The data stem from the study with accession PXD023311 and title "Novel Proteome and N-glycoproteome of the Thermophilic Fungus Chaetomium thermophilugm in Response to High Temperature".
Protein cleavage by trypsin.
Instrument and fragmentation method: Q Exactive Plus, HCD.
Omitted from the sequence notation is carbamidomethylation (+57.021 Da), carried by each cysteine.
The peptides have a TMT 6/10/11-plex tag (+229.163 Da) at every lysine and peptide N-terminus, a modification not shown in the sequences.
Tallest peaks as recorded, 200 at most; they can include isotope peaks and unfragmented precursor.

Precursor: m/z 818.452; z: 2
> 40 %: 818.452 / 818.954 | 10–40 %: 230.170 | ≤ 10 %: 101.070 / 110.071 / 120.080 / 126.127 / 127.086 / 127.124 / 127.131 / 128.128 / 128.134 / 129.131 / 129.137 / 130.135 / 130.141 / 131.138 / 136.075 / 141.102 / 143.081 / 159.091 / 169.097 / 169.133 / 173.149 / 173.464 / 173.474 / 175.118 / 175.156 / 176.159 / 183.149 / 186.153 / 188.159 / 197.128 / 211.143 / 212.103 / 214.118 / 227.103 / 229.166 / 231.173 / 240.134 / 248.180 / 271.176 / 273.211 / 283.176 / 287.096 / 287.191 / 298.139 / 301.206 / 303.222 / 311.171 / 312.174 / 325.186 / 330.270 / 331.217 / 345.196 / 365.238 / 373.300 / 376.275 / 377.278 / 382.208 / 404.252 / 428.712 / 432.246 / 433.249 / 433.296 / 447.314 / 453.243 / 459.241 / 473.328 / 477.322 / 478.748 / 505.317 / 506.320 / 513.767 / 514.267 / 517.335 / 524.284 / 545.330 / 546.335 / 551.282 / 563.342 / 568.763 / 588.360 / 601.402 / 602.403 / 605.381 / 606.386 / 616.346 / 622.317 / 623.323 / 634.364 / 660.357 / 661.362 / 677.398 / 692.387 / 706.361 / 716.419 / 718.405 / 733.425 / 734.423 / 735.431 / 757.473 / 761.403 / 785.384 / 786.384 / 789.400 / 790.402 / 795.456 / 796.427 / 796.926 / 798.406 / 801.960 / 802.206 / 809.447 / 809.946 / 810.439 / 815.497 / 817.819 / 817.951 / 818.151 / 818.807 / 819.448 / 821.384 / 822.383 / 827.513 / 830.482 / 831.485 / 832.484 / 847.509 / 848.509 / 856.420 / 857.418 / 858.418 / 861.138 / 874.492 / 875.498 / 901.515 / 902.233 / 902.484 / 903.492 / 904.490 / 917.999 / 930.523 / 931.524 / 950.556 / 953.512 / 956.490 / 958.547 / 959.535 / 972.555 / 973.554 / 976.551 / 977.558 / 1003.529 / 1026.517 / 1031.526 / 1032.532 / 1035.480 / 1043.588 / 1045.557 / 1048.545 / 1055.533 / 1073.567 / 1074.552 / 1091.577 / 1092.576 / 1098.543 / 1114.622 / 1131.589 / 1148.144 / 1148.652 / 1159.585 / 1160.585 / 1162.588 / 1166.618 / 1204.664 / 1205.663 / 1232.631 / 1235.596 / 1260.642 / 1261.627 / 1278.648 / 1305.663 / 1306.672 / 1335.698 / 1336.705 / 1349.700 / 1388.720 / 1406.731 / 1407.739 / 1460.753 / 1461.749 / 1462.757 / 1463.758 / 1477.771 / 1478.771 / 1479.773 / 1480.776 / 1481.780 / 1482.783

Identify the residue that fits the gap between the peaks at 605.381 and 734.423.
The residue mass of glutamate (E) is 129.043, which matches the gap of 129.042.

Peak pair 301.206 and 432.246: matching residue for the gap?
Difference 131.040, in line with methionine (M) (residue mass 131.040).

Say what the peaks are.
| m/z | ion |
|---|---|
| 101.07 | immonium Q |
| 126.13 | tag reporter |
| 127.12 | tag reporter |
| 127.13 | tag reporter |
| 128.13 | tag reporter |
| 128.13 | tag reporter |
| 129.13 | tag reporter |
| 129.14 | tag reporter |
| 130.14 | tag reporter |
| 130.14 | tag reporter |
| 131.14 | tag reporter |
| 230.17 | tag ion |
| 231.17 | tag ion isotope |
| 273.21 | a1 |
| 301.21 | b1 |
| 376.28 | y1 |
| 377.28 | y1 isotope |
| 404.25 | a2 |
| 432.25 | b2 |
| 433.25 | b2 isotope |
| 477.32 | y2 |
| 517.34 | a3 |
| 545.33 | b3 |
| 546.34 | b3 isotope |
| 588.36 | y3-17 |
| 605.38 | y3 |
| 606.39 | y3 isotope |
| 660.36 | b4 |
| 661.36 | b4 isotope |
| 716.42 | y4-18 |
| 734.42 | y4 |
| 735.43 | y4 isotope |
| 761.40 | a5 |
| 789.40 | b5 |
| 790.40 | b5 isotope |
| 809.45 | p-18^2 |
| 809.95 | p-17^2 |
| 818.45 | p^2 |
| 818.95 | p^2 isotope |
| 819.45 | p^2 2nd isotope |
| 830.48 | y5-17 |
| 831.49 | y5-17 isotope |
| 832.48 | y5-17 2nd isotope |
| 847.51 | y5 |
| 848.51 | y5 isotope |
| 874.49 | a6 |
| 875.50 | a6 isotope |
| 902.48 | b6 |
| 903.49 | b6 isotope |
| 904.49 | b6 2nd isotope |
| 958.55 | y6-18 |
| 976.55 | y6 |
| 977.56 | y6 isotope |
| 1003.53 | a7 |
| 1031.53 | b7 |
| 1032.53 | b7 isotope |
| 1073.57 | y7-18 |
| 1074.55 | y7-17 |
| 1091.58 | y7 |
| 1092.58 | y7 isotope |
| 1131.59 | a8 |
| 1159.59 | b8 |
| 1160.59 | b8 isotope |
| 1204.66 | y8 |
| 1205.66 | y8 isotope |
| 1232.63 | a9 |
| 1260.64 | b9 |
| 1335.70 | y9 |
| 1336.71 | y9 isotope |

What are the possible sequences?
AMLDEIEQTK (0.99)